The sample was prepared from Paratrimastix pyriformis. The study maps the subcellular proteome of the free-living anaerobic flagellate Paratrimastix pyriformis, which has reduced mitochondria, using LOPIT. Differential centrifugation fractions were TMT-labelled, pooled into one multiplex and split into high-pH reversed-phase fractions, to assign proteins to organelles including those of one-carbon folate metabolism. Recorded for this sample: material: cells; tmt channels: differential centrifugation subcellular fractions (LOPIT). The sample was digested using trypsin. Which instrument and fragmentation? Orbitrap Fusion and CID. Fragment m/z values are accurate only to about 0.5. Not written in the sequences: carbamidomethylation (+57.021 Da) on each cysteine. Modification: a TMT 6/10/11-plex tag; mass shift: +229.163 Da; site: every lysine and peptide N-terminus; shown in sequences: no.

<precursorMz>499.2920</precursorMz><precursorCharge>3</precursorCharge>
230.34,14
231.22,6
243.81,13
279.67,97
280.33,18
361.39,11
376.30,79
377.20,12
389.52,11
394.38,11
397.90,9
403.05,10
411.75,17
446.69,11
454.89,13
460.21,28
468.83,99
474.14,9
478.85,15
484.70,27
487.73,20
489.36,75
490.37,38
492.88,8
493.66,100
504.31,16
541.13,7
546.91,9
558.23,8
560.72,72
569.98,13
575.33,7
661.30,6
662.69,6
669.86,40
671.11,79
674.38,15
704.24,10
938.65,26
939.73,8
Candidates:
* RGDYTNALK (99%)
Mods: only the fixed ones; Chemical formula: C60[13C]8H112N16[15N]2O19; Error: -1.2 ppm; Backbone bonds with an ion: 6 of 8; Taxon: Paratrimastix pyriformis; Order not fixed by the main ion series: R1-D3
Fragment assignments: 279.67 b3++, 361.39 b4++, 376.30 y1, 377.20 y1 13C, 411.75 b5++, 468.83 b6++, 489.36 y2, 493.66 precursor-H2O+++, 504.31 b7++, 541.13 b3-NH3, 546.91 y8-H2O++, 558.23 b3, 560.72 b8++ or y3, 674.38 y4, 938.65 y6, 939.73 y6 13C